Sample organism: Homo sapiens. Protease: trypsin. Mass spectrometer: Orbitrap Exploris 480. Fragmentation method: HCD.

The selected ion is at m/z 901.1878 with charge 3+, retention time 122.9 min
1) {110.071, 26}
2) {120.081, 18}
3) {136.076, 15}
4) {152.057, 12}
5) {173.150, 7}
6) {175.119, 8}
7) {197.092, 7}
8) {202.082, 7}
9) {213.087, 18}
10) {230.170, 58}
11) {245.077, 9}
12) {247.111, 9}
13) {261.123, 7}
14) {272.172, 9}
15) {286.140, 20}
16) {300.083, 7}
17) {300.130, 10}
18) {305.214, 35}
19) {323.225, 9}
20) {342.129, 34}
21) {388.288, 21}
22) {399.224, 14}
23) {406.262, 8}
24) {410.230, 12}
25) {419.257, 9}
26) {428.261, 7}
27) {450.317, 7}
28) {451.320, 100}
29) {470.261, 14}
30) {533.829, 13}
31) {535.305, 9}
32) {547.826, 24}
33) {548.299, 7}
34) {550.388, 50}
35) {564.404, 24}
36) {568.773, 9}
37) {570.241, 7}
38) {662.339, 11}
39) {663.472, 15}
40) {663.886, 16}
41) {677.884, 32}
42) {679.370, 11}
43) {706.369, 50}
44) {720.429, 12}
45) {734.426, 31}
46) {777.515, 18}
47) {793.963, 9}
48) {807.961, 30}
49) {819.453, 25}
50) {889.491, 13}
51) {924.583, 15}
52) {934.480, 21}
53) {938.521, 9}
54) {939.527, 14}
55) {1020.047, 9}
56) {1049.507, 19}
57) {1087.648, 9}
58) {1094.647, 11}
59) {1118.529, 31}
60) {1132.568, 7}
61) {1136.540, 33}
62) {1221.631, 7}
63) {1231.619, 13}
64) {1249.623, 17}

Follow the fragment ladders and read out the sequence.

With m/z 901.1878 and charge 3+, the precursor has a neutral mass of 2700.542 Da.

Here is the y series, read from the C-terminus and starting from water plus a proton (19.018):
y1 451.320: +432.302 = K(+304.21)
y2 550.388: +99.068 = V
y3 663.472: +113.084 = L/I
y4 777.515: +114.043 = N
y5 924.583: +147.068 = F
y6 1087.648: +163.065 = Y
Interval from the last y ion to the full peptide (MH+): 1613.90 = a gap of unknown composition

b ions, from the N-terminus, starting at a proton (1.007):
b1 419.257: +418.250 = N with the terminal +304.21
b2 548.299: +129.042 = E
b3 662.339: +114.040 = N
b4 1094.647: +432.308 = K(+304.21)

Between the cleavages of b 1094.647 and y 1087.648, by the precursor mass: 520.26 = a gap of unknown composition

Reading, N- to C-terminus: (tmtpro)-NENK(tmtpro)<520.26>YFNLVK(tmtpro) (unresolved stretches are given as masses). L = Leu or Ile.

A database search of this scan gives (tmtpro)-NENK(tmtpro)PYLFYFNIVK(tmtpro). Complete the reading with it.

520.26 Da is PYLF, whose residues add up to 520.269.
The whole peptide comes to 2700.546 Da, against 2700.542 measured.

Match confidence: 99%
Peaks accounted for:
120.081 → Imm-F
136.076 → Imm-Y
305.214 → tag ion
419.257 → b1
451.320 → y1
547.826 → b4²⁺
548.299 → b2
550.388 → y2
662.339 → b3
663.472 → y3
677.884 → b6²⁺
734.426 → b7²⁺
777.515 → y4
807.961 → b8²⁺
889.491 → b9²⁺
924.583 → y5
1020.047 → b11²⁺
1087.648 → y6
1094.647 → b4